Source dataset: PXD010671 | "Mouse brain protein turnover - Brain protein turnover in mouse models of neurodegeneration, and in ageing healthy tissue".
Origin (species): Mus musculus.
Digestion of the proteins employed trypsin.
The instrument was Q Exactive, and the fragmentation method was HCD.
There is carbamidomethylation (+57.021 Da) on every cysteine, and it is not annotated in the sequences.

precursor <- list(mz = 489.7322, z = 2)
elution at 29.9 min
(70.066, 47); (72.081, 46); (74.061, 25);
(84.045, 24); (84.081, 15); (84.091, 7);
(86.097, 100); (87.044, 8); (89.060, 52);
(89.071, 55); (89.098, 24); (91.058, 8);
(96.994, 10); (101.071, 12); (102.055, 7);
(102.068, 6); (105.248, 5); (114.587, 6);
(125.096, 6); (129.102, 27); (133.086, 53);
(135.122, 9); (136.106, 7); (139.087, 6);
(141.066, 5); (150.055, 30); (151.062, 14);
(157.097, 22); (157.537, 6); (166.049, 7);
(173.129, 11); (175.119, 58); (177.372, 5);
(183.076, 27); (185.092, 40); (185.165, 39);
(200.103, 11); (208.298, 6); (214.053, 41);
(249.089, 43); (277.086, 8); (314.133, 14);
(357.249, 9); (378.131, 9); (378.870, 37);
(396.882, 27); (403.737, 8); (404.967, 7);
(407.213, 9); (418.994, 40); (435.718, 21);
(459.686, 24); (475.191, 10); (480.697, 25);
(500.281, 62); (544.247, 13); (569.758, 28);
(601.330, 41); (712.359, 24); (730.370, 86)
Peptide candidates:
1. TM[Oxidation]ETPLDR 99%
Mods: oxidation on M2 | Theoretical neutral mass: 977.4488 Da | Intensity explained: 41% | Source protein: Protocadherin 9 (Pcdh9, F8VPK8)
Peak labels: {"175.119": "y1", "500.281": "y4", "601.330": "y5", "730.370": "y6", "249.089": "b2", "378.131": "b3", "712.359": "y6-H2O", "185.092": "b2-CH4SO", "314.133": "b3-CH4SO", "74.061": "a1", "70.066": "P immonium", "84.045": "E-H2O immonium", "86.097": "L/I immonium", "102.055": "E immonium"}